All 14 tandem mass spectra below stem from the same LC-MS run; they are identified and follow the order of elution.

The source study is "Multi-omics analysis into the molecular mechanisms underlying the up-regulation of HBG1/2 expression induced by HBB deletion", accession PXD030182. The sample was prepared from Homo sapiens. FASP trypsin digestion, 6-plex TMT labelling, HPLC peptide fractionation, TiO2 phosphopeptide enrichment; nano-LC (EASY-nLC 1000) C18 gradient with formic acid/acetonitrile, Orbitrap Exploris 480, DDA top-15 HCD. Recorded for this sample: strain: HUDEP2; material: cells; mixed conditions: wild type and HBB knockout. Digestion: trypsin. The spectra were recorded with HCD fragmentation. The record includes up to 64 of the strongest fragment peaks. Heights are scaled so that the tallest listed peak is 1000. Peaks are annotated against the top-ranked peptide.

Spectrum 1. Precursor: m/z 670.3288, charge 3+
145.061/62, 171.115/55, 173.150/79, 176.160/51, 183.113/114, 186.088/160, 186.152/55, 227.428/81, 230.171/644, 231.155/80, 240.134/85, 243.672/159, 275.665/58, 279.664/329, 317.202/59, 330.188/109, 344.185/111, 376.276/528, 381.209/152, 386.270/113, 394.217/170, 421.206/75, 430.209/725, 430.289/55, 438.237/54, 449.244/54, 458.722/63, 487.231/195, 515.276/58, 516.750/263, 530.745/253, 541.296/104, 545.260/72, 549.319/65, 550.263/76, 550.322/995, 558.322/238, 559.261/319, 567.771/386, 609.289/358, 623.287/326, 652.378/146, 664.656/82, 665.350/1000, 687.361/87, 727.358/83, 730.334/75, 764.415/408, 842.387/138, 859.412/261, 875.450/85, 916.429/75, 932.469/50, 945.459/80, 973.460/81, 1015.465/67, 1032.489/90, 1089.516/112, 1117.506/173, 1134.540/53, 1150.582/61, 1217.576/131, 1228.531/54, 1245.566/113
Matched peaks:
m/z 145.06: internal GS
m/z 186.09: internal GQ
m/z 230.17: tag ion
m/z 275.67: y(2)^2
m/z 279.66: b(3)^2
m/z 344.19: b(4)^2
m/z 376.28: y(1)
m/z 386.27: b(1)
m/z 421.21: b(6)-H2O^2
m/z 430.21: b(6)^2
m/z 458.72: b(7)^2
m/z 487.23: b(8)^2
m/z 530.75: b(9)^2
m/z 541.30: b(3)-NH3
m/z 550.32: y(2)
m/z 558.32: b(3)
m/z 559.26: b(10)^2
m/z 623.29: b(11)^2
m/z 664.66: parent-NH3^3
m/z 665.35: y(3)
m/z 687.36: b(4)
m/z 727.36: b(5)-NH3
m/z 730.33: b(13)^2
m/z 764.42: y(4)
m/z 842.39: b(6)-NH3
m/z 859.41: b(6)
m/z 875.45: y(5)-NH3
m/z 916.43: b(7)
m/z 932.47: y(6)-NH3
m/z 945.46: a(8)
m/z 973.46: b(8)
m/z 1089.52: a(10)
m/z 1117.51: b(10)
m/z 1150.58: y(9)
m/z 1217.58: a(11)
m/z 1228.53: b(11)-NH3
m/z 1245.57: b(11)
Best hit: [+229.1629]-RGDEGDGGSGQVDC[+71.0371]K[+229.1629]
Confidence in the match: 90%
Source protein: Cullin-7 (CUL7, Q14999)

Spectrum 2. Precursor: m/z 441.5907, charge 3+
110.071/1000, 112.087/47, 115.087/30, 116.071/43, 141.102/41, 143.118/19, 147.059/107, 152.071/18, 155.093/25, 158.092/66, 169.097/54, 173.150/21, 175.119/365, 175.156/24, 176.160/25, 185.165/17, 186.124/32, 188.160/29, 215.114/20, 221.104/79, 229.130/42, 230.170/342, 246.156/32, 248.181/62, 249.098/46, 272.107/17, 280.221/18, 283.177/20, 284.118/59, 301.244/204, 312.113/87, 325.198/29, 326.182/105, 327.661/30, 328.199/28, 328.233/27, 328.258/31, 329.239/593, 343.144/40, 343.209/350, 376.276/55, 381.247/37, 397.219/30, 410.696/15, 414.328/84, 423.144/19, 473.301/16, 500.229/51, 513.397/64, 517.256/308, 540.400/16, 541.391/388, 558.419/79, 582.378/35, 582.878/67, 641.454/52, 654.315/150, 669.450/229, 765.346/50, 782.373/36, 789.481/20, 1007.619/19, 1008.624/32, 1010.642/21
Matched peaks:
m/z 110.07: imm H
m/z 112.09: imm R-NH3
m/z 141.10: internal PA-CO
m/z 158.09: y(1)-NH3
m/z 169.10: internal PA
m/z 175.12: y(1)
m/z 229.13: y(2)-NH3
m/z 230.17: tag ion
m/z 246.16: y(2)
m/z 272.11: internal C[+71.0371]P
m/z 284.12: internal HC[+71.0371]-CO
m/z 301.24: a(1)
m/z 312.11: internal HC[+71.0371]
m/z 325.20: y(3)-H2O
m/z 326.18: y(3)-NH3
m/z 327.66: y(5)^2
m/z 329.24: b(1)
m/z 343.14: internal C[+71.0371]PA
m/z 343.21: y(3)
m/z 414.33: a(2)
m/z 500.23: y(4)-NH3
m/z 513.40: a(3)
m/z 517.26: y(4)
m/z 541.39: b(3)
m/z 641.45: a(4)
m/z 654.32: y(5)
m/z 669.45: b(4)
m/z 765.35: y(6)-NH3
m/z 782.37: y(6)
m/z 789.48: b(5)-NH3
Best hit: [+229.1629]-VLVQHC[+71.0371]PAR
Confidence in the match: 90%
Source protein: Lysine-specific demethylase 2A (KDM2A, Q9Y2K7)

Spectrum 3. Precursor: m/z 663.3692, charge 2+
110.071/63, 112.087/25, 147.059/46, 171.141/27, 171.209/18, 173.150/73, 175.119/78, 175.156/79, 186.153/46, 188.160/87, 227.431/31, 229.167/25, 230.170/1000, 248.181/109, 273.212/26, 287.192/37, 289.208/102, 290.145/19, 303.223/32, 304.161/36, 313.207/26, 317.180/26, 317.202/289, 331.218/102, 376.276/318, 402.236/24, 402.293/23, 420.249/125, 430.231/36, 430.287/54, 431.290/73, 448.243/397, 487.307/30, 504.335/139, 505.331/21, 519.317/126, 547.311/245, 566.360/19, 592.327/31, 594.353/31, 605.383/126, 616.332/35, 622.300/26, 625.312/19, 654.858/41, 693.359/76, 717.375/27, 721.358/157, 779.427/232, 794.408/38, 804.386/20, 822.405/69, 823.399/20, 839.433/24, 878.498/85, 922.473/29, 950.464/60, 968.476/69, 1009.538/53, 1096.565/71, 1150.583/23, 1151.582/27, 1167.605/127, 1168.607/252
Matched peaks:
m/z 230.17: tag ion
m/z 289.21: a(1)
m/z 317.20: b(1)
m/z 376.28: y(1)
m/z 420.25: a(2)
m/z 430.23: b(2)-H2O
m/z 448.24: b(2)
m/z 487.31: y(2)-NH3
m/z 504.34: y(2)
m/z 519.32: a(3)
m/z 547.31: b(3)
m/z 605.38: y(3)
m/z 654.86: parent-NH3^2
m/z 693.36: a(4)
m/z 721.36: b(4)
m/z 779.43: y(4)
m/z 794.41: a(5)
m/z 822.41: b(5)
m/z 878.50: y(5)
m/z 922.47: a(6)
m/z 950.46: b(6)
m/z 1009.54: y(6)
Best hit: [+229.1629]-SMVC[+71.0371]TQK[+229.1629]
Confidence in the match: 90%
Source protein: DNA repair protein RAD50 (RAD50, Q92878)

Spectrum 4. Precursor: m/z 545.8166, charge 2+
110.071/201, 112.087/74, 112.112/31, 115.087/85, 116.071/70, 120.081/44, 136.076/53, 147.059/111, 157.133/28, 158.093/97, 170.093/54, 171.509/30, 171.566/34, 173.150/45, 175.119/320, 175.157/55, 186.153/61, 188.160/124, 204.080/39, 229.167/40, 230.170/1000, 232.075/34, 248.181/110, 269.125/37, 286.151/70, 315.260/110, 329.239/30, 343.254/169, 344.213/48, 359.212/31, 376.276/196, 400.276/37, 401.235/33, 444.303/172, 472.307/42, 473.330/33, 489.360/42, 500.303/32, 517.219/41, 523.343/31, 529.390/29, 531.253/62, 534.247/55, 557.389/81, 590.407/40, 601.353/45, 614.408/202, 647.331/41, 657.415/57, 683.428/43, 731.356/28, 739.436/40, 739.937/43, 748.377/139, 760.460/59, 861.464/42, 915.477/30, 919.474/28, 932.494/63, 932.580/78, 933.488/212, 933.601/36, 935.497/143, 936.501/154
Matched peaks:
m/z 112.09: imm R-NH3
m/z 158.09: y(1)-NH3
m/z 175.12: y(1)
m/z 230.17: tag ion
m/z 286.15: y(2)-NH3
m/z 315.26: a(1)
m/z 343.25: b(1)
m/z 444.30: b(2)
m/z 517.22: y(4)-NH3
m/z 529.39: a(3)
m/z 534.25: y(4)
m/z 557.39: b(3)
m/z 614.41: b(4)
m/z 647.33: y(5)
m/z 731.36: y(6)-NH3
m/z 748.38: y(6)
Best hit: [+229.1629]-LTIGC[+71.0371]QR
Confidence in the match: 90%
Source protein: RAB6A-GEF complex partner protein 2 (RGP1, Q92546)

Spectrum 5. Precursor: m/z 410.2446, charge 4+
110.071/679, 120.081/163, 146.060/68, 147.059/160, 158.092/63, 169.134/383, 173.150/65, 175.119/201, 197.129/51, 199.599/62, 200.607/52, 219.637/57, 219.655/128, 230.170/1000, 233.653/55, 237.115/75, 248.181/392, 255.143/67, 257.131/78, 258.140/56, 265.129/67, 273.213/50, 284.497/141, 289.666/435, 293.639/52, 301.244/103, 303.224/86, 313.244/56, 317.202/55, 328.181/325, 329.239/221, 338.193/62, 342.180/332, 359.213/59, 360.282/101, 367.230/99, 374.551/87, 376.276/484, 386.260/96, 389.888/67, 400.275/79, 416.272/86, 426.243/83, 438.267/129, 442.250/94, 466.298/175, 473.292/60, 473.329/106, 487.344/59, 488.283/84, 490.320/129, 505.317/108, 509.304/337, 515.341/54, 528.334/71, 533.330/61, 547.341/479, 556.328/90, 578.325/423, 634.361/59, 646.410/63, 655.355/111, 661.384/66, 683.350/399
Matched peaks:
m/z 110.07: imm H
m/z 219.64: b(2)^2
m/z 230.17: tag ion
m/z 342.18: b(4)^2
m/z 367.23: b(1)
m/z 376.28: y(1)
m/z 438.27: b(2)
m/z 473.29: y(2)-NH3
m/z 490.32: y(2)
m/z 509.30: b(3)
m/z 547.34: y(3)
m/z 646.41: y(4)
m/z 655.36: a(4)
m/z 683.35: b(4)
Best hit: [+229.1629]-HAAC[+71.0371]PVLVGNK[+229.1629]
Confidence in the match: 90%
Source protein: Prolyl 4-hydroxylase subunit alpha-1 (P4HA1, P13674)

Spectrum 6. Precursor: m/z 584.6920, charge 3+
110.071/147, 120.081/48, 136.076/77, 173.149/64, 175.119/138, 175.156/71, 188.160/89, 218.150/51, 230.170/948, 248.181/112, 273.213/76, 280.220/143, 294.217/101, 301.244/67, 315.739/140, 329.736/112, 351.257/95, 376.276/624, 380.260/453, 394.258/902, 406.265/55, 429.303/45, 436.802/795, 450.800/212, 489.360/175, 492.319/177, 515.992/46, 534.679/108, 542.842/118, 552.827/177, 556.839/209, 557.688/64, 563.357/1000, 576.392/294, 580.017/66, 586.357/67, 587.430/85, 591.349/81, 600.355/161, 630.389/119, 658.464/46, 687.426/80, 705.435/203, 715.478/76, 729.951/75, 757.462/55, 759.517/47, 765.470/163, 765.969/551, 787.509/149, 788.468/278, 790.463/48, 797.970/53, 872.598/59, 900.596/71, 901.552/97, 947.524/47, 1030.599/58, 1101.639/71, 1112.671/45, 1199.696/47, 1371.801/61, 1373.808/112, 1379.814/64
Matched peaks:
m/z 230.17: tag ion
m/z 294.22: b(1)^2
m/z 329.74: b(2)^2
m/z 376.28: y(1)
m/z 394.26: b(3)^2
m/z 450.80: b(4)^2
m/z 489.36: y(2)
m/z 563.36: parent-CH4SO^3
m/z 576.39: y(3)
m/z 587.43: b(1)
m/z 658.46: b(2)
m/z 687.43: y(4)-H2O
m/z 705.44: y(4)
m/z 759.52: a(3)
m/z 787.51: b(3)
m/z 788.47: y(5)-CH4SO
m/z 872.60: a(4)
m/z 900.60: b(4)
m/z 901.55: y(6)-CH4SO
m/z 1030.60: b(5)-NH3
m/z 1101.64: y(8)-CH4SO
m/z 1112.67: b(6)-CH4SO
Best hit: [TMT6plex]-K[TMT6plex]AEIM[Oxidation]ESIK[TMT6plex]
Confidence in the match: 99%
Error: +4.0 ppm
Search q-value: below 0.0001
Source protein: Structural maintenance of chromosomes protein 1A (SMC1A, Q14683)

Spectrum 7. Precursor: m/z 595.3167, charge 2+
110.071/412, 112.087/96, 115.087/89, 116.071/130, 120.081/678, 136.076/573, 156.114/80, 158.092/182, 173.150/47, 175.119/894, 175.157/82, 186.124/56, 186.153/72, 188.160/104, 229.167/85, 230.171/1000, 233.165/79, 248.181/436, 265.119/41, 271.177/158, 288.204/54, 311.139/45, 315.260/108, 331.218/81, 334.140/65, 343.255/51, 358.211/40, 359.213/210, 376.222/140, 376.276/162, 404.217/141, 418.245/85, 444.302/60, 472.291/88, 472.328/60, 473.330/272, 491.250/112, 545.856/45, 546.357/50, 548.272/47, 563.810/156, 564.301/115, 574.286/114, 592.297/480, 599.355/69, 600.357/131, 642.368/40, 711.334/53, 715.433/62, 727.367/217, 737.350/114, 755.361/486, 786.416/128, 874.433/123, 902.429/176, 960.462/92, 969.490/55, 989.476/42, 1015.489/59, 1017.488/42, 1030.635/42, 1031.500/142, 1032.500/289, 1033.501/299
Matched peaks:
m/z 112.09: imm R-NH3
m/z 120.08: imm F
m/z 136.08: imm Y
m/z 158.09: y(1)-NH3
m/z 175.12: y(1)
m/z 230.17: tag ion
m/z 265.12: internal TY
m/z 271.18: y(2)-NH3
m/z 288.20: y(2)
m/z 311.14: internal YF
m/z 376.22: a(1)
m/z 404.22: b(1)
m/z 418.25: y(3)-NH3
m/z 491.25: b(2)
m/z 564.30: a(3)
m/z 574.29: b(3)-H2O
m/z 592.30: b(3)
m/z 727.37: a(4)
m/z 737.35: b(4)-H2O
m/z 755.36: b(4)
m/z 786.42: y(6)
m/z 874.43: a(5)
m/z 902.43: b(5)
Best hit: [+229.1629]-C[+71.0371]STYFLR
Confidence in the match: 90%
Source protein: Coiled-coil-helix-coiled-coil-helix domain-containing protein 7 (CHCHD7, Q9BUK0)

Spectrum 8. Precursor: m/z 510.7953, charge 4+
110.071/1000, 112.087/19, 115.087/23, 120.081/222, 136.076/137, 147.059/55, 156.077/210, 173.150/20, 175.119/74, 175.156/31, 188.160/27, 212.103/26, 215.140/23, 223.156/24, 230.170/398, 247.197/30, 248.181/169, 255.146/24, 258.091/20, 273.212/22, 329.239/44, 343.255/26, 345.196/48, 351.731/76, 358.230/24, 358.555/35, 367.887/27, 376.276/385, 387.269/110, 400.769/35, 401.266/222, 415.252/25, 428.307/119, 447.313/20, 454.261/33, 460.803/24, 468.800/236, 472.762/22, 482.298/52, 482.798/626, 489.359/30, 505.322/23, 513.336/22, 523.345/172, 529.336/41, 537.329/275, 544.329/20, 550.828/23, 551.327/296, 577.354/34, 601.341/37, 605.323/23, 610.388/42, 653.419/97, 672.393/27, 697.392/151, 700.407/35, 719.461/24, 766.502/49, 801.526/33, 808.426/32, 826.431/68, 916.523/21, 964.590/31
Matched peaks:
m/z 110.07: imm H
m/z 120.08: imm F
m/z 136.08: imm Y
m/z 230.17: tag ion
m/z 345.20: b(1)
m/z 351.73: b(2)^2
m/z 367.89: b(5)^3
m/z 376.28: y(1)
m/z 401.27: b(3)^2
m/z 482.80: b(4)^2
m/z 523.35: y(2)
m/z 551.33: b(5)^2
m/z 672.39: b(7)^2
m/z 697.39: y(3)
m/z 801.53: b(3)
m/z 808.43: y(4)-H2O
m/z 826.43: y(4)
m/z 964.59: b(4)
Best hit: [+229.1629]-DK[+229.1629]VYHLEC[+71.0371]FK[+229.1629]
Confidence in the match: 90%
Source protein: Rhombotin-2 (LMO2, P25791)

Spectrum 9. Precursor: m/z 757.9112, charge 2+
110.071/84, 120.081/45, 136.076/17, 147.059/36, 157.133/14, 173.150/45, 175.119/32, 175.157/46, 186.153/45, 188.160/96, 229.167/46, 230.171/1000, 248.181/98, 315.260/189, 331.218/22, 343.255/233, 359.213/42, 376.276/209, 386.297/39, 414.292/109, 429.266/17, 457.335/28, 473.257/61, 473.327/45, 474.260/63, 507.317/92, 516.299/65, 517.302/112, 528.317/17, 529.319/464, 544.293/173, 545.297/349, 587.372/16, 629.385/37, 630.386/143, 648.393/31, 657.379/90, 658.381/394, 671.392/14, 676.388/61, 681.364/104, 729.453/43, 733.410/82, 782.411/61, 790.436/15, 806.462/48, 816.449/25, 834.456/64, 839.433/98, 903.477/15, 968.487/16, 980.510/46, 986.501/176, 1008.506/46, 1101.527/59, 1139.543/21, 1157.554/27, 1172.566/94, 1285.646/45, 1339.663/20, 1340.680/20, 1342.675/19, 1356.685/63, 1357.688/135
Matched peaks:
m/z 120.08: imm F
m/z 230.17: tag ion
m/z 315.26: a(1)
m/z 343.26: b(1)
m/z 376.28: y(1)
m/z 386.30: a(2)
m/z 414.29: b(2)
m/z 507.32: y(2)
m/z 529.32: b(3)
m/z 648.39: a(4)
m/z 658.38: b(4)-H2O
m/z 676.39: b(4)
m/z 681.36: y(3)
m/z 733.41: b(5)
m/z 782.41: y(4)
m/z 806.46: a(6)
m/z 816.45: b(6)-H2O
m/z 834.46: b(6)
m/z 839.43: y(5)
m/z 968.49: y(6)-H2O
m/z 980.51: a(7)
m/z 986.50: y(6)
m/z 1008.51: b(7)
m/z 1101.53: y(7)
m/z 1139.54: b(8)
m/z 1172.57: y(8)
Best hit: [+229.1629]-LADFGTC[+71.0371]MK[+229.1629]
Confidence in the match: 90%

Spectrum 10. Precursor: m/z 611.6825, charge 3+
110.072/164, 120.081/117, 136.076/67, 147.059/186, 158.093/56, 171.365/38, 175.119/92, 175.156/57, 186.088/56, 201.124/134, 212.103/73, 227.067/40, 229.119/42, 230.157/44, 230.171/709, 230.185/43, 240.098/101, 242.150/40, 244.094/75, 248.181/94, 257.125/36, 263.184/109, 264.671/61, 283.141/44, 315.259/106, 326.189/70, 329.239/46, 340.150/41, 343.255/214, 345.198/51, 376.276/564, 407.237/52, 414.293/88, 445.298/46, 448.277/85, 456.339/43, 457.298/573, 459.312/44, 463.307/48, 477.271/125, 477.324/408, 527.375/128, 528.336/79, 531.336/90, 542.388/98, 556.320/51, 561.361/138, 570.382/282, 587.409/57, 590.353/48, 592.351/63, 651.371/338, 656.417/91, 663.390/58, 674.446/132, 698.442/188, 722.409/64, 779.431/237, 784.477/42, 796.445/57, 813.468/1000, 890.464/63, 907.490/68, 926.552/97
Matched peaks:
m/z 158.09: internal QG-CO
m/z 186.09: internal QG
m/z 201.12: internal DL-CO
m/z 229.12: internal DL
m/z 230.17: tag ion
m/z 242.15: internal LQ
m/z 244.09: internal QD
m/z 257.13: internal QGA
m/z 315.26: a(1)
m/z 326.19: y(3)^2
m/z 343.26: b(1)
m/z 376.28: y(1)
m/z 457.30: b(2)
m/z 459.31: y(2)-H2O
m/z 477.32: y(2)
m/z 542.39: a(3)
m/z 570.38: b(3)
m/z 651.37: y(3)
m/z 698.44: b(4)
m/z 722.41: y(4)
m/z 779.43: y(5)
m/z 796.45: b(5)-NH3
m/z 813.47: b(5)
m/z 890.46: y(6)-NH3
m/z 907.49: y(6)
m/z 926.55: b(6)
Best hit: [+229.1629]-INLQDLQGAC[+71.0371]TK[+229.1629]
Confidence in the match: 90%
Source protein: 3-hydroxy-3-methylglutaryl-coenzyme A reductase (HMGCR, P04035)

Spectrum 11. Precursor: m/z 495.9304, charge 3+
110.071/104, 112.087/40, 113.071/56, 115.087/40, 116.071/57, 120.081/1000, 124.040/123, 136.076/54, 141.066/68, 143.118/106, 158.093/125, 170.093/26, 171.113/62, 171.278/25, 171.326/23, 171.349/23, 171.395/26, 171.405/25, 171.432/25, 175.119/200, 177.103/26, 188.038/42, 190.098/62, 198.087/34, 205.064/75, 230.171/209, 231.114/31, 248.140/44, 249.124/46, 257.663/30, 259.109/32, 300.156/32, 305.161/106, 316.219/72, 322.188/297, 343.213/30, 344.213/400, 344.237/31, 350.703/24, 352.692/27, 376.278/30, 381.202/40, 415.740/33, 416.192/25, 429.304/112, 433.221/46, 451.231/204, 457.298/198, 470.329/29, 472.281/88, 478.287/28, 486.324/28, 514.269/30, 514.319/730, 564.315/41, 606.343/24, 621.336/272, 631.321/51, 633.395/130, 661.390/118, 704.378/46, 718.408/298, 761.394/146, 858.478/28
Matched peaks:
m/z 112.09: imm R-NH3
m/z 120.08: imm F
m/z 143.12: internal LG-CO
m/z 158.09: y(1)-NH3
m/z 171.11: internal LG
m/z 175.12: y(1)
m/z 205.06: internal GM[Oxidation]
m/z 230.17: tag ion
m/z 300.16: internal GIE
m/z 305.16: y(2)-NH3
m/z 316.22: a(1)
m/z 322.19: y(2)
m/z 344.21: b(1)
m/z 429.30: a(2)
m/z 433.22: y(3)-H2O
m/z 451.23: y(3)
m/z 457.30: b(2)
m/z 486.32: a(3)
m/z 514.32: b(3)
m/z 564.32: y(4)
m/z 621.34: y(5)
m/z 633.40: a(4)
m/z 661.39: b(4)
m/z 704.38: y(6)-CH4SO
m/z 718.41: b(5)
m/z 761.39: y(7)-CH4SO
Best hit: [TMT6plex]-NLGFGM[Oxidation]GIEFR
Confidence in the match: 99%
Error: +3.0 ppm
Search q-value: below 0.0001
Source protein: FACT complex subunit SPT16 (SUPT16H, Q9Y5B9)

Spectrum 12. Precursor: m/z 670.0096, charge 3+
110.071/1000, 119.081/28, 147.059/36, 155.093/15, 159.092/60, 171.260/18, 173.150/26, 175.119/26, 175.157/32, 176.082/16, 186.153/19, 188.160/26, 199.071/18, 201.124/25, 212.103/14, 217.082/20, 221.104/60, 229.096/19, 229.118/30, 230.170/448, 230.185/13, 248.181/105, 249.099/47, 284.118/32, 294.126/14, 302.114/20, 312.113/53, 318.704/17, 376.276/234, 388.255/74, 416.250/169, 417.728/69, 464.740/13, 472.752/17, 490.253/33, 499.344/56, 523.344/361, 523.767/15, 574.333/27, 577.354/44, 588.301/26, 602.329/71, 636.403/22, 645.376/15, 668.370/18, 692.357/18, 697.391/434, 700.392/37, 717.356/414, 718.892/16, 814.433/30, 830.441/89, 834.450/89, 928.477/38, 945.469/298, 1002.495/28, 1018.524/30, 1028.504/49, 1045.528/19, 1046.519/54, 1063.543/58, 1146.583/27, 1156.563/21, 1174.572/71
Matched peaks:
m/z 110.07: imm H
m/z 159.09: imm W
m/z 199.07: internal DT-H2O
m/z 201.12: internal DL-CO
m/z 217.08: internal DT
m/z 229.12: internal DL
m/z 230.17: tag ion
m/z 284.12: internal HC[+71.0371]-CO
m/z 302.11: internal WD
m/z 312.11: internal HC[+71.0371]
m/z 376.28: y(1)
m/z 388.26: a(1)
m/z 416.25: b(1)
m/z 417.73: y(4)^2
m/z 523.34: y(2)
m/z 523.77: y(6)-NH3^2
m/z 574.33: a(2)
m/z 602.33: b(2)
m/z 697.39: y(3)
m/z 717.36: b(3)
m/z 830.44: b(4)
m/z 834.45: y(4)
m/z 945.47: b(5)
m/z 1018.52: a(6)
m/z 1028.50: b(6)-H2O
m/z 1046.52: b(6)
m/z 1146.58: a(7)
m/z 1156.56: b(7)-H2O
m/z 1174.57: b(7)
Best hit: [+229.1629]-WWDLDTQHC[+71.0371]FK[+229.1629]
Confidence in the match: 90%
Source protein: WD repeat-containing protein 3 (WDR3, Q9UNX4)

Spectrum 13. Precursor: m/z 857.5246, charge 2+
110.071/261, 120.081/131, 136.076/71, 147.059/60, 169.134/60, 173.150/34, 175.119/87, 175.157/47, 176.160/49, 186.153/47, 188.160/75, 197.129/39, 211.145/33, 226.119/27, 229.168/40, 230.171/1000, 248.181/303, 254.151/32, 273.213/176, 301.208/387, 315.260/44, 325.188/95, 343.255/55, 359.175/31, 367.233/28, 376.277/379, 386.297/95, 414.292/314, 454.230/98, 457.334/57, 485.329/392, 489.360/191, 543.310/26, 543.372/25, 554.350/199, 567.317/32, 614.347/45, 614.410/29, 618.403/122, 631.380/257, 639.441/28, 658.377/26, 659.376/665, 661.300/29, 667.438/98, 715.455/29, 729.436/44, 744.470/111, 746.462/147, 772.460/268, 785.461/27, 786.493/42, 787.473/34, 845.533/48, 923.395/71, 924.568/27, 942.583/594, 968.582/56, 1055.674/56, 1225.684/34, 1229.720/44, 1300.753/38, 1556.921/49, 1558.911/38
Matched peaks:
m/z 169.13: internal PV-CO
m/z 197.13: internal PV
m/z 211.15: internal IP
m/z 230.17: tag ion
m/z 273.21: a(1)
m/z 301.21: b(1)
m/z 325.19: internal PVQ
m/z 359.18: internal LAC[+71.0371]
m/z 376.28: y(1)
m/z 386.30: a(2)
m/z 414.29: b(2)
m/z 454.23: internal PVQE
m/z 457.33: a(3)
m/z 485.33: b(3)
m/z 489.36: y(2)
m/z 567.32: internal PVQEL
m/z 618.40: y(3)
m/z 631.38: a(4)
m/z 659.38: b(4)
m/z 729.44: y(4)-NH3
m/z 744.47: a(5)
m/z 746.46: y(4)
m/z 772.46: b(5)
m/z 845.53: y(5)
m/z 924.57: y(6)-H2O
m/z 942.58: y(6)
m/z 968.58: b(7)
m/z 1055.67: y(7)
m/z 1225.68: b(9)
m/z 1229.72: y(8)
m/z 1300.75: y(9)
Best hit: [+229.1629]-ALAC[+71.0371]IPVQELK[+229.1629]
Confidence in the match: 90%
Source protein: Peptide-N(4)-(N-acetyl-beta-glucosaminyl)asparagine amidase (NGLY1, Q96IV0)

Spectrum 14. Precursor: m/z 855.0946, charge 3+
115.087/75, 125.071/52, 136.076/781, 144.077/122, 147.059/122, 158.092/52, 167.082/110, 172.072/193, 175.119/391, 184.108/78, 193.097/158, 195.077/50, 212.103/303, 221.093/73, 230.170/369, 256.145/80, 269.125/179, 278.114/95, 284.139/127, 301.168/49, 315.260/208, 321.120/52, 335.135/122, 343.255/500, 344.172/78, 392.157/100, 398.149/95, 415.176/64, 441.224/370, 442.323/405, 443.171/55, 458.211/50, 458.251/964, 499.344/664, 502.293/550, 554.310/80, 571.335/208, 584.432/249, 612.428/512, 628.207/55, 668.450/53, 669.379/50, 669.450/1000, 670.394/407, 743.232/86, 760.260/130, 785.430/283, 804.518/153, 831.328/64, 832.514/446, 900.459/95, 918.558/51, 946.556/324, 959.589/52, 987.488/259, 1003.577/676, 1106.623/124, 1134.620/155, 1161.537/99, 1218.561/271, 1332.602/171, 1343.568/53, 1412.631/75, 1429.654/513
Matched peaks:
m/z 136.08: imm Y
m/z 144.08: internal NG-CO
m/z 158.09: y(1)-NH3
m/z 172.07: internal NG
m/z 175.12: y(1)
m/z 184.11: internal PN-CO
m/z 193.10: internal GY-CO
m/z 212.10: internal PN
m/z 221.09: internal GY
m/z 230.17: tag ion
m/z 256.15: internal PW-CO
m/z 269.13: internal PNG
m/z 278.11: internal YN
m/z 284.14: internal PW
m/z 315.26: a(1)
m/z 335.14: internal GYN
m/z 343.26: b(1)
m/z 344.17: y(2)-NH3
m/z 392.16: internal GYNG
m/z 441.22: y(3)-NH3
m/z 442.32: b(2)
m/z 443.17: internal PNGC[+71.0371]
m/z 458.25: y(3)
m/z 499.34: b(3)
m/z 554.31: y(4)-NH3
m/z 571.34: y(4)
m/z 584.43: a(4)
m/z 612.43: b(4)
m/z 669.45: b(5)
m/z 785.43: y(6)
m/z 804.52: a(6)
m/z 832.51: b(6)
m/z 900.46: y(7)
m/z 918.56: a(7)
m/z 946.56: b(7)
m/z 987.49: y(8)
m/z 1003.58: b(8)
m/z 1106.62: a(9)
m/z 1134.62: b(9)
m/z 1161.54: y(9)
m/z 1218.56: y(10)
m/z 1332.60: y(11)
m/z 1412.63: y(12)-NH3
m/z 1429.65: y(12)
Best hit: [+229.1629]-IVGIGYNGMPNGC[+71.0371]SDDVLPWR
Confidence in the match: 90%
Source protein: Deoxycytidylate deaminase (DCTD, P32321)